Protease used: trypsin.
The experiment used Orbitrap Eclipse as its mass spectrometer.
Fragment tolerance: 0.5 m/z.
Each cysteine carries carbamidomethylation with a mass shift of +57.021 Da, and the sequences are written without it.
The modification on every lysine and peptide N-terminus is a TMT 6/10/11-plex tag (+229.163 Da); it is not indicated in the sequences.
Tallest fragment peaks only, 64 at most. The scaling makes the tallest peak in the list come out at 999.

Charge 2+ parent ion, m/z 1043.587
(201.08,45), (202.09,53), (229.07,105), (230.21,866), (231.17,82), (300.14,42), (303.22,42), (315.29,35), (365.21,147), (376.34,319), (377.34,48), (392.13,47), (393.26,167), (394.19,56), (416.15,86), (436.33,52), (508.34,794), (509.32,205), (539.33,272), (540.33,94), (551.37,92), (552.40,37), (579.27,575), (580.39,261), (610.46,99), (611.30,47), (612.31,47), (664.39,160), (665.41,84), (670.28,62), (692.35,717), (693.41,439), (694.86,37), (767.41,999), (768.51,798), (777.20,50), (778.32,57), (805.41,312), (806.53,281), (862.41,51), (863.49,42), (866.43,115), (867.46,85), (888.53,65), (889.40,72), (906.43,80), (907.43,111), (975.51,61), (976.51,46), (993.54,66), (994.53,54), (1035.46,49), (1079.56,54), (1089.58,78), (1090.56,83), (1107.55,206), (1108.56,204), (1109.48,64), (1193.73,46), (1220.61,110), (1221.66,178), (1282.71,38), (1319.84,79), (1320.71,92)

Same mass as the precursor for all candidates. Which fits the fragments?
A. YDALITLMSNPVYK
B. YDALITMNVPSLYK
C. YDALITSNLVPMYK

YDALITSNLVPMYK, labeled C. b and y ion matches: 8 for A, 8 for B and 15 for C.

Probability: 0.99
Fragment annotation: 767.41 y4, 508.34 b2, 692.35 b4, 579.27 b3, 376.34 y1, 805.41 b5, 539.33 y2, 580.39 b3 isotope, 1107.55 b8, 509.32 b2 isotope, 393.26 b1, 664.39 a4, 365.21 a1, 866.43 y5, 1220.61 b9, 540.33 y2 isotope, 551.37 a3, 1090.56 b8-NH3, 906.43 b6, 1319.84 b10, 1089.58 b8-H2O, 993.54 b7, 888.53 b6-H2O, 670.28 y3, 975.51 b7-H2O, 394.19 b1 isotope, 1079.56 a8, 377.34 y1 isotope